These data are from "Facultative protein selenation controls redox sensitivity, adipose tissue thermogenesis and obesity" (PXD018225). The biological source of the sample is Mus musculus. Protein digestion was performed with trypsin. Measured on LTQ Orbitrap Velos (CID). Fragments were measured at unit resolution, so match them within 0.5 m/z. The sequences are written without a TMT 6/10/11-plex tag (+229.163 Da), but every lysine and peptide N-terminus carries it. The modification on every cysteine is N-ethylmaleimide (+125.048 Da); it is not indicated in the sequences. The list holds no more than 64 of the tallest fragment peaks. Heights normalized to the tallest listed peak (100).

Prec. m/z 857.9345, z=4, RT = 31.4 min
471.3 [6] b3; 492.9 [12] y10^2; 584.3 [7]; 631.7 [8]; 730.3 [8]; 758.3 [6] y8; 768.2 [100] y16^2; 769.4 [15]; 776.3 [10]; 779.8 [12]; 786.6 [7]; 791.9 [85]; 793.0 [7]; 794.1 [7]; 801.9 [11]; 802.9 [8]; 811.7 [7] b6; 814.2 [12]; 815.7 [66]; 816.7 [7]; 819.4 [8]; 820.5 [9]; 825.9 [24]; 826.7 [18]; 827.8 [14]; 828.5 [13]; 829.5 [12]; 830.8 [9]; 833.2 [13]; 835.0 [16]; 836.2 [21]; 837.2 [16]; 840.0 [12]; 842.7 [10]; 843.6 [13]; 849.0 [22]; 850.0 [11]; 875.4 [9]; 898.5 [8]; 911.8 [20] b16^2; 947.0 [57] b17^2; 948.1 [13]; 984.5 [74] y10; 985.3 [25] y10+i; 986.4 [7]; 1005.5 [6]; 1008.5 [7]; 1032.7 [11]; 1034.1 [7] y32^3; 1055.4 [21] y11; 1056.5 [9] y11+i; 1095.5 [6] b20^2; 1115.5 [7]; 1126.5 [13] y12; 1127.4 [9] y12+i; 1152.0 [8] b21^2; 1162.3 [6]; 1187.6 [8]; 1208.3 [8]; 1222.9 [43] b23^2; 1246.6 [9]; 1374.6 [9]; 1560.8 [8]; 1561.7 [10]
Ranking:
1) VAASPRPGAEEQAEAQAPAQLAAPEDADAGGPR as its M+1 isotope [unlikely]
2) VAASPRPGAEEQAEAQ[Deamidated]APAQLAAPEDADAGGPR [unlikely]
3) VAASPRPGAEEQ[Deamidated]AEAQAPAQLAAPEDADAGGPR [unlikely]
Observed mass: 3427.709 Da (M+1 peak)